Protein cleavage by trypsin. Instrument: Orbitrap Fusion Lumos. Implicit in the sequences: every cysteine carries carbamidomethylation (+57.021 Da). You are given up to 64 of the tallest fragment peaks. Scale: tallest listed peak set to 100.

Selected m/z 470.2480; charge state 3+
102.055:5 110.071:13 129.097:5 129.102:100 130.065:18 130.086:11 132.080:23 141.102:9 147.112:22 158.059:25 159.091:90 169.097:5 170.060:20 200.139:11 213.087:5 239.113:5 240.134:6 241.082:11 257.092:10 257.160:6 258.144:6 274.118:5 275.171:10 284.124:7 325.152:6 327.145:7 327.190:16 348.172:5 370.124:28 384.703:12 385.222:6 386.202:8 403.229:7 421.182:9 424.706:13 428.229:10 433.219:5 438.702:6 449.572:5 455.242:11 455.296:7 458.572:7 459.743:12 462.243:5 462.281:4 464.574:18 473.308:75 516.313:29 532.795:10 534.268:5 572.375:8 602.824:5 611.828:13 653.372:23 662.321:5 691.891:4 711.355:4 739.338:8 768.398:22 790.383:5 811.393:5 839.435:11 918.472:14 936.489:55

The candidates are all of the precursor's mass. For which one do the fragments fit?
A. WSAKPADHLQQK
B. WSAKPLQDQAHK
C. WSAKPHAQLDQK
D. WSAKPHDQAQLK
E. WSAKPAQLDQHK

Answer: A
Match counts for b and y ions: 13 for A, 6 for B, 7 for C, 6 for D and 8 for E.

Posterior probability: 0.99
Fragment annotation: [(110.071, "H immonium"), (129.102, "y1-H2O+"), (130.086, "y1-NH3+"), (141.102, "int(PA-CO)"), (147.112, "y1+"), (159.091, "W immonium"), (169.097, "int(PA)"), (200.139, "int(AK)"), (257.160, "y2-H2O+"), (258.144, "y2-NH3+"), (274.118, "b2+"), (275.171, "y2+"), (284.124, "int(PAD)"), (327.145, "b3-H2O+"), (327.190, "y5++"), (384.703, "y6++"), (385.222, "y3-H2O+"), (386.202, "y3-NH3+"), (403.229, "y3+"), (421.182, "int(PADH)"), (438.702, "b8-NH3++"), (455.242, "b4-H2O+"), (459.743, "y8-H2O++"), (464.574, "precursor-NH3+++"), (516.313, "y4+"), (532.795, "y9++"), (534.268, "int(PADHL)"), (602.824, "y11-H2O++"), (611.828, "y11++"), (653.372, "y5+"), (662.321, "int(PADHLQ)"), (739.338, "b7-NH3+"), (768.398, "y6+"), (839.435, "y7+"), (918.472, "y8-H2O+"), (936.489, "y8+")]